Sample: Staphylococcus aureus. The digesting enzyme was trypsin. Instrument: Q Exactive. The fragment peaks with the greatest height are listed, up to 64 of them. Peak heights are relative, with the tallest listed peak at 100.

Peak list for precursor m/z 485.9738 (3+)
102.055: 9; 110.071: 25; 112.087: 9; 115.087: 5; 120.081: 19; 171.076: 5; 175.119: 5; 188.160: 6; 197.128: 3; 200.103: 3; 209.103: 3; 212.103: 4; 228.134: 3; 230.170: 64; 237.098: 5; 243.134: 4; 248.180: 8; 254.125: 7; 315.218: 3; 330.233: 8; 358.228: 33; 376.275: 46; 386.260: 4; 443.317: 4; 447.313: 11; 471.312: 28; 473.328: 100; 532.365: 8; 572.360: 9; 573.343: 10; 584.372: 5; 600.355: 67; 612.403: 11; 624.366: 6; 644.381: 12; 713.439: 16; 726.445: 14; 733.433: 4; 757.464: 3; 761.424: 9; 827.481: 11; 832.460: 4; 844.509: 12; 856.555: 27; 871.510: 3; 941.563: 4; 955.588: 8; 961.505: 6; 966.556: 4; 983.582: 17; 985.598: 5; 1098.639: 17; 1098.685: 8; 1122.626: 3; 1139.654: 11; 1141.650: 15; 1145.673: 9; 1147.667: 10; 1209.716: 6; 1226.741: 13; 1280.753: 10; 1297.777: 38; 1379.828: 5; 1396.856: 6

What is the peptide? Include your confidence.
(tmt)-QLEINRPK(tmt), 99%

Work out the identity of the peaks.
E immonium (102.06) | R-NH3 immonium (112.09) | internal IN (228.13) | whole tag (230.17) | internal LE (243.13) | y3++ (315.22) | a1 (330.23) | b1 (358.23) | y1 (376.28) | a2 (443.32) | b2 (471.31) | y2 (473.33) | a3 (572.36) | b3 (600.36) | y3-NH3 (612.40) | b4 (713.44) | y4-NH3 (726.45) | b5 (827.48) | y5 (856.56) | a6 (955.59) | b6-NH3 (966.56) | b6 (983.58) | y6 (985.60) | y7 (1098.69)

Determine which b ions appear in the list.
b1, b2, b3, b4, b5 and b6.